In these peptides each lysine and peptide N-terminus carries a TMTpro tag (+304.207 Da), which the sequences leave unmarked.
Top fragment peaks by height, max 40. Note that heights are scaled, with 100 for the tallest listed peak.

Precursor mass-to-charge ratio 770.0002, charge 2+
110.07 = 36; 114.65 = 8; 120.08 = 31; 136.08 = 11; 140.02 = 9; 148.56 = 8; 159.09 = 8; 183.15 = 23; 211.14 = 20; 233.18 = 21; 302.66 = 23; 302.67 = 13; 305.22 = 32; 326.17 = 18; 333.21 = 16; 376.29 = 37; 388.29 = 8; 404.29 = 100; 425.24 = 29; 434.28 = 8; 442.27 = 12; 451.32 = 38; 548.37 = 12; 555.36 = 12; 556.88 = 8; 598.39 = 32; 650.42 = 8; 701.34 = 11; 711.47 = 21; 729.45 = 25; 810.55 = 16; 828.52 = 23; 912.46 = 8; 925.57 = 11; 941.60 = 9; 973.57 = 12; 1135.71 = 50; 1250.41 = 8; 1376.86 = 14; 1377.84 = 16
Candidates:
1) VPLDVIFK: 0.99
Monoisotopic mass: 1537.9729 Da
Mass error: +8.4 ppm
Bonds covered: 6 of 7
Species: Mus musculus
Ions assigned: 120.08 is imm. F; 183.15 is int. PL-CO; 211.14 is int. PL; 305.22 is intact tag; 326.17 is int. PLD; 376.29 is a1; 404.29 is b1; 425.24 is int. PLDV; 451.32 is y1; 598.39 is y2; 711.47 is y3; 729.45 is b4; 810.55 is y4; 828.52 is b5; 925.57 is y5; 941.60 is b6; 1135.71 is y7

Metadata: The sample material stems from Mus musculus. Conditions of this sample: material: whole brain. Digest: trypsin. Instrument = Q Exactive HF-X; fragmentation = HCD.